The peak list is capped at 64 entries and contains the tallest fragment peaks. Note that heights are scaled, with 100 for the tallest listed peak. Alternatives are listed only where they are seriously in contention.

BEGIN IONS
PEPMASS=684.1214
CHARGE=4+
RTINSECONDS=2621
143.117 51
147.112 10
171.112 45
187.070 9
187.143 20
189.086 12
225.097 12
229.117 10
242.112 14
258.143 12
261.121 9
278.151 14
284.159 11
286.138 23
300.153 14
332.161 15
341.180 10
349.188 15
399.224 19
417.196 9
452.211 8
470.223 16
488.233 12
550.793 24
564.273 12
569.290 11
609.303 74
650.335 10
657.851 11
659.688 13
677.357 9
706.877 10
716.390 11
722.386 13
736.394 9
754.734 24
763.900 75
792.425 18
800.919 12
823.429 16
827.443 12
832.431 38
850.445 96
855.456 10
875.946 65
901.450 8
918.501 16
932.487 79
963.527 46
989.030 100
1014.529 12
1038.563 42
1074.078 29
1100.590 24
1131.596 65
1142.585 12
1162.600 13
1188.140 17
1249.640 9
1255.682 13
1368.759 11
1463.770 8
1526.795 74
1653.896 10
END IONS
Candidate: VASTIDAVLLSHPDTLHIGALPYAMK 0.99
PTMs: none | Formula: C124H201N31O36S | Order not fixed by the main ion series: V1-A2, P13-L16, G19-A20, P22-Y23
Ion assignments:
m/z 143.117: a2
m/z 147.112: y1
m/z 171.112: b2
m/z 187.070: int(DA)
m/z 189.086: int(ST)
m/z 225.097: int(SH)
m/z 229.117: int(ID)
m/z 258.143: b3
m/z 261.121: int(PY)
m/z 278.151: y2
m/z 286.138: int(DAV)
m/z 300.153: int(IDA)
m/z 332.161: y3-NH3
m/z 341.180: b4-H2O
m/z 349.188: y3
m/z 399.224: int(IDAV)
m/z 417.196: int(STID)
m/z 550.793: y10++
m/z 564.273: int(PDTLH)
m/z 569.290: b6-H2O
m/z 609.303: y5
m/z 659.688: y18+++
m/z 677.357: int(PDTLHI)
m/z 716.390: y20+++
m/z 722.386: y6
m/z 754.734: y21+++
m/z 763.900: y14++
m/z 792.425: y22+++
m/z 823.429: y15-H2O++
m/z 832.431: y15++
m/z 850.445: y8
m/z 875.946: y16++
m/z 932.487: y17++
m/z 963.527: y9
m/z 989.030: y18++
m/z 1038.563: y19++
m/z 1074.078: y20++
m/z 1100.590: y10
m/z 1131.596: y21++
m/z 1188.140: y22++
m/z 1526.795: y14

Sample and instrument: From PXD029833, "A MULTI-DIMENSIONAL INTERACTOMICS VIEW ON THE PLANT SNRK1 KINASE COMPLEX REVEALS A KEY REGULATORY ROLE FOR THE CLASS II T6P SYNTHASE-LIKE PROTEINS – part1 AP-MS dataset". The material is from Arabidopsis thaliana. Protease used: trypsin.